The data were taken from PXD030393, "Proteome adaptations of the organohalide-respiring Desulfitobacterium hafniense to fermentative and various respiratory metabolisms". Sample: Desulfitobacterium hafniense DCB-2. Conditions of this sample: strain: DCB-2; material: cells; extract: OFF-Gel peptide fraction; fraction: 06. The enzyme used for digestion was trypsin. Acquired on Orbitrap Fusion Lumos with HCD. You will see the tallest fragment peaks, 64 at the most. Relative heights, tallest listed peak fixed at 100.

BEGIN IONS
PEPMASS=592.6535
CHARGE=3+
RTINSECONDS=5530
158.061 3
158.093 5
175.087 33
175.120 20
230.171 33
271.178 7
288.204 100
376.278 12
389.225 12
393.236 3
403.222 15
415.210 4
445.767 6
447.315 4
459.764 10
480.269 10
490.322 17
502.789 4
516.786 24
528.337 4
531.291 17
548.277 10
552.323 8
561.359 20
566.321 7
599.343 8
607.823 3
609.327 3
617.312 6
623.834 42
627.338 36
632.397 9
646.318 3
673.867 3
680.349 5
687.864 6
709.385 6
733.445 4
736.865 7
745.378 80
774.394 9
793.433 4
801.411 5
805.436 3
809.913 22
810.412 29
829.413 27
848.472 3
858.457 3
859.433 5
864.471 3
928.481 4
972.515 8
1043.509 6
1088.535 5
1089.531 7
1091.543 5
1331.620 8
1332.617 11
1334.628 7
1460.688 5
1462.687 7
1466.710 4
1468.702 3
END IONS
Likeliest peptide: (+229.16)-YSFW(+15.99)VDTAANK(+229.16)
P(correct): 0.90
Alternatives: none in contention
Calculated monoisotopic mass: 1774.9296 Da
Mass error: +5.1 ppm
Share of listed intensity explained: 24%
Backbone bonds with an ion: 10 of 10
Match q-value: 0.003
Protein: Large ribosomal subunit protein uL23 (rplW, B8G1W8)
Identified fragments:
| m/z | ion |
|---|---|
| 376.278 | y1 +K(+229.16) |
| 490.322 | y2 +N |
| 561.359 | y3 +A |
| 632.397 | y4 +A |
| 733.445 | y5 +T |
| 848.472 | y6 +D |
| 393.236 | b1 +(+229.16)-Y |
| 480.269 | b2 +S |
| 627.338 | b3 +F |
| 829.413 | b4 +W(+15.99) |
| 928.481 | b5 +V |
| 1043.509 | b6 +D |
| 609.327 | b3-18 |
| 599.343 | a3 |
| 230.171 | cleaved tag |